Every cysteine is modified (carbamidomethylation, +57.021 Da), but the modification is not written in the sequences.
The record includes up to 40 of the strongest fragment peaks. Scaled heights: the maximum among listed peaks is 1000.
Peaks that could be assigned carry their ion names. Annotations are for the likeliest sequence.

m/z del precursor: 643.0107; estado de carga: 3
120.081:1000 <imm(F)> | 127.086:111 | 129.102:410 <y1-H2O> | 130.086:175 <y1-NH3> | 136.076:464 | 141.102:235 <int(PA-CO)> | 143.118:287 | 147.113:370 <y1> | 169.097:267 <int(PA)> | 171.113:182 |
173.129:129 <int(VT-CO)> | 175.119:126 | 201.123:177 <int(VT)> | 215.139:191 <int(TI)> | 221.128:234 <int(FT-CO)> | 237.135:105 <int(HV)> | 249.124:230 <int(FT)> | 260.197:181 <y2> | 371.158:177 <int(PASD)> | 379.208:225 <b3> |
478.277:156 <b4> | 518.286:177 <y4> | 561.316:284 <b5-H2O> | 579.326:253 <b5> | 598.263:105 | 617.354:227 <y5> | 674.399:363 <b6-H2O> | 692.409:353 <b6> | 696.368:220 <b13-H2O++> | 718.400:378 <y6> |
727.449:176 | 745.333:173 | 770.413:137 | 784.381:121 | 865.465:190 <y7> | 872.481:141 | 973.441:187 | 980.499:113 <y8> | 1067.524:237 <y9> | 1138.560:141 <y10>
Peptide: LQHVTIPASDFTVEEIK
Probability correct: 99%
Close rivals: none found
Modifications: none
Molecular formula: C87H139N21O28
Monoisotopic mass: 1926.0098 Da
Intensity explained: 77%
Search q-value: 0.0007

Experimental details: The sample: organism: Metallosphaera javensis and Candidatus Micrarchaeota ARM-1; material: whole cells; treatment: co-culture with symbiont ARM-1. The proteins underwent trypsin digestion. MS2 spectra: HCD, acquired on Orbitrap Exploris 480.